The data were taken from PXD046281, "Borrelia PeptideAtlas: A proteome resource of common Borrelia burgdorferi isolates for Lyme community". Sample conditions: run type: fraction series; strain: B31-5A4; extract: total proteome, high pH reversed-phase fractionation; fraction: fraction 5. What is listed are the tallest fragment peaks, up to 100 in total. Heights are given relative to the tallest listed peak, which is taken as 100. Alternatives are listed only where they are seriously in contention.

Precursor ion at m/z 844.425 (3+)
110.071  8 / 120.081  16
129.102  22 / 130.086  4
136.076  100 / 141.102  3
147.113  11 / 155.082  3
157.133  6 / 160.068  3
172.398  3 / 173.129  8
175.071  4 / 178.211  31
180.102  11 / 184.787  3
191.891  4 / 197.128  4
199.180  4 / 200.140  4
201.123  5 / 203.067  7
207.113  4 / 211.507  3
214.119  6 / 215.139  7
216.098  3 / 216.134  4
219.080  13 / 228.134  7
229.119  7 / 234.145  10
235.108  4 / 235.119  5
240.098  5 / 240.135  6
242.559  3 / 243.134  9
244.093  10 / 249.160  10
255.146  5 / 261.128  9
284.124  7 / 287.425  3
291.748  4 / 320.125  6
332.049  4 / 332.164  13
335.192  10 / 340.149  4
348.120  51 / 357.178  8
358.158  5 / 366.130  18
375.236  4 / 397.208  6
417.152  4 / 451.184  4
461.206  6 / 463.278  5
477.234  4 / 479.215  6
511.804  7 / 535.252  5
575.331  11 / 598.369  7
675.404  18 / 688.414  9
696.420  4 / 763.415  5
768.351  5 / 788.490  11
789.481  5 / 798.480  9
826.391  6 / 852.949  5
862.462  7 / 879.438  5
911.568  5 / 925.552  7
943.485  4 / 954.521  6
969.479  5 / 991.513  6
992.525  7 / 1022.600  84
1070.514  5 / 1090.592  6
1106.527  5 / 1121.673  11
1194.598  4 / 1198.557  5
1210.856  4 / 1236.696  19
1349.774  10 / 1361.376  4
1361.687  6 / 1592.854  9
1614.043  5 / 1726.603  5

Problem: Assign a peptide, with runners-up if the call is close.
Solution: DSYIM(+15.99)ALENELDVPHINLLTSK (confidence 0.99)

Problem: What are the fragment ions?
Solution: 110.071 imm(H) | 129.102 y(1)-H2O | 130.086 y(1)-NH3 | 136.076 imm(Y) | 147.113 y(1) | 175.071 a(2) | 197.128 int. VP | 200.140 int. IN-CO | 201.123 int. LD-CO | 203.067 b(2) | 215.139 int. LT | 216.098 int. EN-CO | 216.134 y(2)-H2O | 219.080 int. M(+15.99)A | 228.134 int. IN | 229.119 int. LD | 234.145 y(2) | 235.119 int. PH | 243.134 int. LE | 244.093 int. EN | 261.128 int. IM(+15.99) | 332.164 int. IM(+15.99)A | 335.192 y(3) | 340.149 int. ELD-H2O | 348.120 b(3)-H2O | 357.178 int. LEN | 358.158 int. ELD | 366.130 b(3) | 461.206 b(4)-H2O | 463.278 y(8)++ | 479.215 b(4) | 511.804 y(9)++ | 575.331 int. PHINL | 675.404 y(6) | 688.414 int. PHINLL | 788.490 y(7) | 789.481 y(7) M+1 | 852.949 y(15)-NH3++ | 925.552 y(8) | 1022.600 y(9) | 1121.673 y(10) | 1236.696 y(11) | 1349.774 y(12) | 1592.854 y(14)

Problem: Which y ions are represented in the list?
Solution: y1, y2, y3, y6, y7, y8, y9, y10, y11, y12 and y14.